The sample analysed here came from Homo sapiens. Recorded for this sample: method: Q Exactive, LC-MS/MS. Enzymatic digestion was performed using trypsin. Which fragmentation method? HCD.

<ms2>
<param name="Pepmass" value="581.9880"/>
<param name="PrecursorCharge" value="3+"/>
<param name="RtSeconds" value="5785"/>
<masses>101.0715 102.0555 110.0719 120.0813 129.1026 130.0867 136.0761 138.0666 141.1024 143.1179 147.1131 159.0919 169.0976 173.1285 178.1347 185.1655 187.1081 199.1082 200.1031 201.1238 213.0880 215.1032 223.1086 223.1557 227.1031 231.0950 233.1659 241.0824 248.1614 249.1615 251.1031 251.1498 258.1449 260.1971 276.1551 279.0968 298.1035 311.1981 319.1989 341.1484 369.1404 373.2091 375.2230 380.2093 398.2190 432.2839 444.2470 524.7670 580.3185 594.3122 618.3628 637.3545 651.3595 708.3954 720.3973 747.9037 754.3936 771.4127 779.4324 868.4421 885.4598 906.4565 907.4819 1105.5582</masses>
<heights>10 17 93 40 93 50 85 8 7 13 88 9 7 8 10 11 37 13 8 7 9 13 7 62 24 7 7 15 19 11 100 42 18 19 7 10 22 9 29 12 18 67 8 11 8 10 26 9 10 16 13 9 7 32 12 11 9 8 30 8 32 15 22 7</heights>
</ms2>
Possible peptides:
1. HIFKLAQGEYIAPEK: high
Formula: C82H126N20O22; Monoisotopic mass: 1742.9356 Da; Explained intensity: 60%; Cleavages seen: 10 of 14; From protein: Long-chain-fatty-acid--CoA ligase 1 (ACSL1, P33121); Species: Homo sapiens; Neutral mass: 1742.942 Da; Residues the ladder does not order: H1-I2, K4-L5, A6-Q7, G8-E9
What each peak is: y(1) at 147.1131; y(2) at 276.1551; y(3) at 373.2091; y(3)²⁺ at 187.1081; y(4) at 444.2470; y(6) at 720.3973; y(8) at 906.4565; y(10) at 1105.5582; b(2) at 251.1498; b(3) at 398.2190; b(10)²⁺ at 594.3122; y(1)-H2O at 129.1026; y(1)-NH3 at 130.0867; y(2)-H2O at 258.1449; b(3)-H2O at 380.2093; b(5)-H2O²⁺ at 311.1981; a(2) at 223.1557; AP-CO internal at 141.1024; AP internal at 169.0976; PE-CO internal at 199.1082; AQ internal at 200.1031; PE internal at 227.1031; Imm-Q at 101.0715; Imm-E at 102.0555; Imm-H at 110.0719; Imm-F at 120.0813; Imm-Y at 136.0761